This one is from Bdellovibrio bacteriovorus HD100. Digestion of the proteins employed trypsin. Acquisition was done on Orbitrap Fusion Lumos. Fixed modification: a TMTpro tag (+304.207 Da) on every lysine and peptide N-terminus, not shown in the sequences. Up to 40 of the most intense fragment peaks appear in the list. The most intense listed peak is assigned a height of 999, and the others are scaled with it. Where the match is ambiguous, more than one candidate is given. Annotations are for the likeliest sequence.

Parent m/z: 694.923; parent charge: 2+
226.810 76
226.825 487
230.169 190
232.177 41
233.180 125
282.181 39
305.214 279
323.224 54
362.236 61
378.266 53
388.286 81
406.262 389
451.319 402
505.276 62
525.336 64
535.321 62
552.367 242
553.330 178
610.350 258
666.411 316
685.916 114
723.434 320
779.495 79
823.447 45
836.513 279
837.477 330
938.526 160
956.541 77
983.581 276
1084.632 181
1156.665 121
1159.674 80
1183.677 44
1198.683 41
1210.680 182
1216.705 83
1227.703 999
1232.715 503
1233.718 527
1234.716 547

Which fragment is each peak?
305.214 → intact tag
378.266 → a1
406.262 → b1
451.319 → y1
525.336 → a2
535.321 → b2-H2O
552.367 → y2
553.330 → b2
610.350 → b3
666.411 → y3
685.916 → precursor-H2O²⁺
723.434 → b4
779.495 → y4
836.513 → y5
837.477 → b5
938.526 → b6
983.581 → y6

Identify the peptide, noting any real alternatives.
TFGLNTK, 99%

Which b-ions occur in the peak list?
b1, b2, b3, b4, b5 and b6.